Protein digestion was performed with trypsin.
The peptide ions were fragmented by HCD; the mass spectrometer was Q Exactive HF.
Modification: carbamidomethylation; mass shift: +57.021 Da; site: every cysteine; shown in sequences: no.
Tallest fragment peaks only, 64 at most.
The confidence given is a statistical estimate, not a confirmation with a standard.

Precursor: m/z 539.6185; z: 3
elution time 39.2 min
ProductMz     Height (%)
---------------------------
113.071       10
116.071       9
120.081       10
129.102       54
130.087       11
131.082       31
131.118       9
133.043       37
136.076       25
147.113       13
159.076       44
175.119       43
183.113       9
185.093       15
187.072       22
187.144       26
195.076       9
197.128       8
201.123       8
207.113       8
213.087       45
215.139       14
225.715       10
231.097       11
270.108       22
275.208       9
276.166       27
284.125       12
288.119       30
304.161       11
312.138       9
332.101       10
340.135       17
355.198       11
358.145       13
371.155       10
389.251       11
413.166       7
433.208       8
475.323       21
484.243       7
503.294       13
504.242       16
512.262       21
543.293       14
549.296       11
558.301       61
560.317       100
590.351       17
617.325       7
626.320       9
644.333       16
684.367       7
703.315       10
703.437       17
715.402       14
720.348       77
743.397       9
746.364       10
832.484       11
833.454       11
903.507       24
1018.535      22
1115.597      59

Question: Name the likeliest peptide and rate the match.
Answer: TGETLPDAELDSLKK
Confidence: 99%

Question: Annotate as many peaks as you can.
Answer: y1-H2O = 129.102; y1-NH3 = 130.087; a2 = 131.082; y1 = 147.113; b2 = 159.076; b3-H2O = 270.108; y2 = 275.208; internal PDA = 284.125; b3 = 288.119; b4-H2O = 371.155; internal PDAE = 413.166; y4 = 475.323; b5-H2O = 484.243; y10-H2O++ = 549.296; y10++ = 558.301; y5 = 590.351; y6 = 703.437; y7 = 832.484; y8 = 903.507; y9 = 1018.535; y10 = 1115.597

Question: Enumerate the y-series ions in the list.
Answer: y1, y2, y4, y5, y6, y7, y8, y9 and y10.